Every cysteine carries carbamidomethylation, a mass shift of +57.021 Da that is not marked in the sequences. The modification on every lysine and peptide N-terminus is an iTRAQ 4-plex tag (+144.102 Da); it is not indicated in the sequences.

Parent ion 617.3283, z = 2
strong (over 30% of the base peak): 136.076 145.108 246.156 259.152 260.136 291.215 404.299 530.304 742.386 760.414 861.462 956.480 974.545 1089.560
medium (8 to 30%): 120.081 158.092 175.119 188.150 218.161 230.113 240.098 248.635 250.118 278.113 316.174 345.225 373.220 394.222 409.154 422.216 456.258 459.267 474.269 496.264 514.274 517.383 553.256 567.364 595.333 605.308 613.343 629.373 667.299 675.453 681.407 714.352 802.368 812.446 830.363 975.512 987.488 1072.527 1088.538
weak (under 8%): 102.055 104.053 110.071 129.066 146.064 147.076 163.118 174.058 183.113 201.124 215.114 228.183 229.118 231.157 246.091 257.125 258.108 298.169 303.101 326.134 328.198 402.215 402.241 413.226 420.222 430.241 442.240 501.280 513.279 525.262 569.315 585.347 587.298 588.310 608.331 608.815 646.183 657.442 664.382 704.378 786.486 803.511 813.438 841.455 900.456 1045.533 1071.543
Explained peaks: 104.053 imm. M, 136.076 imm. Y, 145.108 tag ion, 231.157 a1, 259.152 b1, 291.215 y1, 394.222 a2, 404.299 y2, 409.154 YMN internal, 422.216 b2, 525.262 a3, 553.256 b3, 567.364 y3, 608.331 parent-H2O 2+, 608.815 parent-NH3 2+, 664.382 y4-NH3, 667.299 b4, 681.407 y4, 802.368 a5, 812.446 y5, 830.363 b5, 975.512 y6
ID: NYMNYLK
Posterior probability: 99%
Formula: C51[13C]6H88N12[15N]2O14S; Calculated monoisotopic mass: 1232.6467 Da; Backbone bonds with an ion: 6 of 6; Precursor neutral mass: 1232.642 Da; Order taken from the database: none

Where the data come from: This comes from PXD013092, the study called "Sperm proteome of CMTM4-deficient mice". Sample: Mus musculus. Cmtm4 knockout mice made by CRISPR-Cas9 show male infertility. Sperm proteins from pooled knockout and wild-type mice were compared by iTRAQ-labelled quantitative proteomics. Experimental condition: material: sperm; itraq mix: Cmtm4 knockout and wild type. The enzyme used for digestion was trypsin. Instrument | Q Exactive.